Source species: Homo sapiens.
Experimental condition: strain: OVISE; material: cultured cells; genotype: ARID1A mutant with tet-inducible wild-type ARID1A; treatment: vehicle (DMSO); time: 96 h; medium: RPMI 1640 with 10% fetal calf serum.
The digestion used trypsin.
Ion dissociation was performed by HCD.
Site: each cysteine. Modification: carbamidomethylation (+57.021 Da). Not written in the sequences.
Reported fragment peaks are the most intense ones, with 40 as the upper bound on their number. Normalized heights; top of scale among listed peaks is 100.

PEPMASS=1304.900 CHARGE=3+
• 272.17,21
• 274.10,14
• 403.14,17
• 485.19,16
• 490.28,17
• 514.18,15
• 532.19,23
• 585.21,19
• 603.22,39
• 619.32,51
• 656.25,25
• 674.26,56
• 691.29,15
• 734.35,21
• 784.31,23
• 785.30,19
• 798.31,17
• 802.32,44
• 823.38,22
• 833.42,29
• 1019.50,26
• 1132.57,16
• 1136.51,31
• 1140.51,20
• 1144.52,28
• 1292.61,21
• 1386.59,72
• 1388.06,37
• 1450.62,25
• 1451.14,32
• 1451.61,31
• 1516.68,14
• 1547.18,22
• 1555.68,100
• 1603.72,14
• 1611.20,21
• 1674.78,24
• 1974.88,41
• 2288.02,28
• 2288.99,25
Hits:
- SGEEEAAQPLGAPEEEPTDGQDASSHCLWVDEFAPR at M+1 | probable, 90%
PTMs: only the fixed ones
Calculated monoisotopic mass: 3910.6864 Da
Bond coverage: 21 of 35
From protein: Chromosome transmission fidelity protein 18 homolog (CHTF18, Q8WVB6)
Protein positions: 254-289
Species: Homo sapiens
Order not shown by the fragments: S1-E3, P9-L10, G11-A12, P13-E16, P17-D19, G20-D22, S25-H26, F33-A34, P35-R36
Peak identities: 1555.68: y28 2+, 1386.59: y24 2+, 674.26: b7, 619.32: y5, 802.32: b8, 1974.88: y17, 603.22: b6, 833.42: y7, 2288.02: y20, 1144.52: y20 2+, 1019.50: y8, 1450.62: y26 2+, 656.25: b7-H2O, 1674.78: y14, 784.31: b8-H2O, 532.19: b5, 1547.18: y28-NH3 2+, 734.35: y6, 1292.61: y10, 272.17: y2, 1611.20: y29-NH3 2+, 1140.51: b12, 585.21: b6-H2O, 785.30: b8-NH3, 490.28: y4, 403.14: b4, 1132.57: y9, 485.19: int PEEE, 514.18: b5-H2O, 1603.72: y13, 274.10: b3, 1516.68: y12